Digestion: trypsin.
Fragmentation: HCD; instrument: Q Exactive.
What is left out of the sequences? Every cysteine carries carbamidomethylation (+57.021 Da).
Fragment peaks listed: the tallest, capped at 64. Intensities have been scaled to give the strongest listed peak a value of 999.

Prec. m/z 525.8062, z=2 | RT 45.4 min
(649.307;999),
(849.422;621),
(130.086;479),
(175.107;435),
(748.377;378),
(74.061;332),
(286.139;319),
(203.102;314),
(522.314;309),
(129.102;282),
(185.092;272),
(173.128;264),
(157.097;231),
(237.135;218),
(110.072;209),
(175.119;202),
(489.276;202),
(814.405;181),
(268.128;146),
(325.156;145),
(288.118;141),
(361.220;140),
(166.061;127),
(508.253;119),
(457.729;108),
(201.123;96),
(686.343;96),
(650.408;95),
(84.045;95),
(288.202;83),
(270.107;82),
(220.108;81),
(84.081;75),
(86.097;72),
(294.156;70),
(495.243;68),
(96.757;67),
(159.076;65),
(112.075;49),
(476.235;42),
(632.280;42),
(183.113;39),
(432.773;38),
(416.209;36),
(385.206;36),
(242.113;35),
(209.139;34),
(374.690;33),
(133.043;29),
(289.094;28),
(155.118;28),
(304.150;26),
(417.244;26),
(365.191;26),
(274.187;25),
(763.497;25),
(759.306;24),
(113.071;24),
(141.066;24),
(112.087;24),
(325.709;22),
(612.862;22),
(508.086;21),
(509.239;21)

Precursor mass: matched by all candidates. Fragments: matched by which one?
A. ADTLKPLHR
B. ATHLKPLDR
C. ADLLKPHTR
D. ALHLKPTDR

Answer A: ADTLKPLHR.

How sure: secure
Labelled peaks: 74.061 -> imm T | 84.081 -> imm K-NH3 | 86.097 -> imm L/I | 110.072 -> imm H | 112.087 -> imm R-NH3 | 159.076 -> a2 | 175.119 -> y1 | 270.107 -> b3-H2O | 288.118 -> b3 | 325.709 -> y5++ | 361.220 -> b7-H2O++ | 432.773 -> y7++ | 522.314 -> y4 | 650.408 -> y5 | 763.497 -> y6
Likely co-fragmented peptide: VHGAPGDEIR (2+, m/z 525.77): 237.135 -> b2 | 288.202 -> y2 | 294.156 -> b3 | 365.191 -> b4 | 417.244 -> y3 | 686.343 -> y6 | 814.405 -> y8